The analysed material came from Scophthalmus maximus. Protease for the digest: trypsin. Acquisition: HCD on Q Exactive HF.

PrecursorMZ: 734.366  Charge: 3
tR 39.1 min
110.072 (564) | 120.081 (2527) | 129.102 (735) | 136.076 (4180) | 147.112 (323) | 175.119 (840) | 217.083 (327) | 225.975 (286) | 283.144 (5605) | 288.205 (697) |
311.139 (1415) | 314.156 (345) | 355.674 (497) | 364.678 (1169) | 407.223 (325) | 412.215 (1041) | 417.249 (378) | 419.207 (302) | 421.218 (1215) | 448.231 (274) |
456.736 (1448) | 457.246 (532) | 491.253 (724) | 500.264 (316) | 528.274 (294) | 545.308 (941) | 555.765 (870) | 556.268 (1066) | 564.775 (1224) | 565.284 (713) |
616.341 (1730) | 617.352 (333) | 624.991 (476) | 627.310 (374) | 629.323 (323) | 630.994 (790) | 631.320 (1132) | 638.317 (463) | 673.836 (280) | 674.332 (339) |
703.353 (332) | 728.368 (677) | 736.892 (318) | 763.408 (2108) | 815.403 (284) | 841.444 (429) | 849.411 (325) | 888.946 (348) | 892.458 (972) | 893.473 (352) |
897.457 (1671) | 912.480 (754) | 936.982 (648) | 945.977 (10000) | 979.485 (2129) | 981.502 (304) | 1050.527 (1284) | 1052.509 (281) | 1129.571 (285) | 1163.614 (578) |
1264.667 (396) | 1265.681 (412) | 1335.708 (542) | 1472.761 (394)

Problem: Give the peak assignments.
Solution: {"imm. H": 110.072, "imm. F": 120.081, "imm. Y": 136.076, "y1": 175.119, "int. SE": 217.083, "a2": 283.144, "y2": 288.205, "b2": 311.139, "y3": 417.249, "int. PPSH": 419.207, "y4-NH3": 528.274, "y4": 545.308, "int. PPSHH": 556.268, "y5": 616.341, "y17^3+": 630.994, "precursor-H2O^3+": 728.368, "y13^2+": 736.892, "y6": 763.408, "y16-NH3^2+": 888.946, "y7": 892.458, "y16^2+": 897.457, "y17-H2O^2+": 936.982, "y17^2+": 945.977, "y8": 979.485, "y9": 1050.527, "y10": 1163.614, "y11": 1264.667, "y11 isotope": 1265.681, "y12": 1335.708, "y13": 1472.761}

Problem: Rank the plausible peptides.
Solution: YFPPSHHATLASEFAQELR
Probability correct: 0.99